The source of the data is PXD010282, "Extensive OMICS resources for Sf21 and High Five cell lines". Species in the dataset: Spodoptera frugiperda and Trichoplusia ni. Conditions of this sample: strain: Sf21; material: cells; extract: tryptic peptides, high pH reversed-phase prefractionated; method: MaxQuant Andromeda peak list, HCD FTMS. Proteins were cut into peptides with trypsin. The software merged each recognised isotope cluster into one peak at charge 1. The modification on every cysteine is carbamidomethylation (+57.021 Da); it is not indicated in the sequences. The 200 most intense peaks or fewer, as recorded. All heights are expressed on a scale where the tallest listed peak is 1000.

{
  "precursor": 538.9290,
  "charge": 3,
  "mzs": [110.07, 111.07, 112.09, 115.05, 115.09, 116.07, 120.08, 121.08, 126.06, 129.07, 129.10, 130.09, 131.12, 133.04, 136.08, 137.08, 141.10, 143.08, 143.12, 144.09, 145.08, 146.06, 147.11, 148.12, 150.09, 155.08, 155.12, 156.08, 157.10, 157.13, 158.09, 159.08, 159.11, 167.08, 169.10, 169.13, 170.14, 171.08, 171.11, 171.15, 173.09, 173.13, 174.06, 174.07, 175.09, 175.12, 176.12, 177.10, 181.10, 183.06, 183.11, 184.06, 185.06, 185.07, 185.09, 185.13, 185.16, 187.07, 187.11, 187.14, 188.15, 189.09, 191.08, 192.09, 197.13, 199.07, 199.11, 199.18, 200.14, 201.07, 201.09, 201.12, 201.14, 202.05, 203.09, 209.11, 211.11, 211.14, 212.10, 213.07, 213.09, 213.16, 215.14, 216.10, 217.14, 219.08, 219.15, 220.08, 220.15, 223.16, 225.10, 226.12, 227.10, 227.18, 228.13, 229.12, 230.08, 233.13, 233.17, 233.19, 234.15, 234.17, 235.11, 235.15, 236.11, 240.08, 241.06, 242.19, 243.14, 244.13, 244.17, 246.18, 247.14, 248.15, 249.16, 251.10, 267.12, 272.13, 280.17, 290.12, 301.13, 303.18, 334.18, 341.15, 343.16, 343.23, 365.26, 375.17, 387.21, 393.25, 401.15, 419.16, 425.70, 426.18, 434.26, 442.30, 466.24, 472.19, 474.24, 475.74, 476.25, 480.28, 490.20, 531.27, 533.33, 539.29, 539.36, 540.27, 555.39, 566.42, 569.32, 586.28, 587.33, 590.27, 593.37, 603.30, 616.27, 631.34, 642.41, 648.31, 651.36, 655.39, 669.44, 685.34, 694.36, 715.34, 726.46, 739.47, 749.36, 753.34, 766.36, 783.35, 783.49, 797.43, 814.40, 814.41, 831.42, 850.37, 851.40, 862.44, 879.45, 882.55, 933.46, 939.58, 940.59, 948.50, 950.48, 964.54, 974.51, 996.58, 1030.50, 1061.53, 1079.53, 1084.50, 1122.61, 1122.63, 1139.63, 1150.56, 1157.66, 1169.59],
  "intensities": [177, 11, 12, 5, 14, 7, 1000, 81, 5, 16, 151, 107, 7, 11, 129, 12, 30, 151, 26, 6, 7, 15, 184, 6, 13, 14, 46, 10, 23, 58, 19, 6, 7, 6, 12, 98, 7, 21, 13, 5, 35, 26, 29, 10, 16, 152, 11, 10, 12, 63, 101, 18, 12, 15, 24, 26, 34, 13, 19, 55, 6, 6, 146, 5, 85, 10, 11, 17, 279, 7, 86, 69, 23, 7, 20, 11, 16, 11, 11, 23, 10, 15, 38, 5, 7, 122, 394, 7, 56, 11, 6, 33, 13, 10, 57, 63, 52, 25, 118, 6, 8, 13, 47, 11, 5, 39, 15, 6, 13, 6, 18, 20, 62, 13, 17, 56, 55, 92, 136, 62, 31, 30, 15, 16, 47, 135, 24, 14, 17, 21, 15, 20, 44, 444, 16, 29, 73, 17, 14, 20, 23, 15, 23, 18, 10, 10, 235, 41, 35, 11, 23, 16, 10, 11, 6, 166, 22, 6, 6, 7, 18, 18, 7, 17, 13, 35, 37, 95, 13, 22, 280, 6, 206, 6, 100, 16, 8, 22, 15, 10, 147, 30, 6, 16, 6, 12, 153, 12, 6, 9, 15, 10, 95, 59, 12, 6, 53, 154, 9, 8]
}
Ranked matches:
1. FVSMAEAIYHYQR (99%)
Modified residues: none
Monoisotopic mass: 1613.7660 Da
Precursor error: -0.5 ppm
Explained intensity: 37%
Bond coverage: 11 of 12
Precursor neutral mass: 1613.765 Da
Residues whose order the peaks leave open: F1-V2
Ions assigned:
110.07,immonium H
111.07,immonium H M+1
112.09,immonium R-NH3
120.08,immonium F
121.08,immonium F M+1
136.08,immonium Y
137.08,immonium Y M+1
158.09,y1-NH3
175.12,y1
176.12,y1 M+1
219.15,a2
220.15,a2 M+1
247.14,b2
248.15,b2 M+1
272.13,internal AEA
290.12,internal SMA
303.18,y2
334.18,b3
375.17,y5-NH3++
419.16,internal SMAE
466.24,y3
475.74,y7++
586.28,y4-NH3
603.30,y4
766.36,y5
879.45,y6
933.46,y7-NH3
950.48,y7
1061.53,y8-H2O
1079.53,y8
1150.56,y9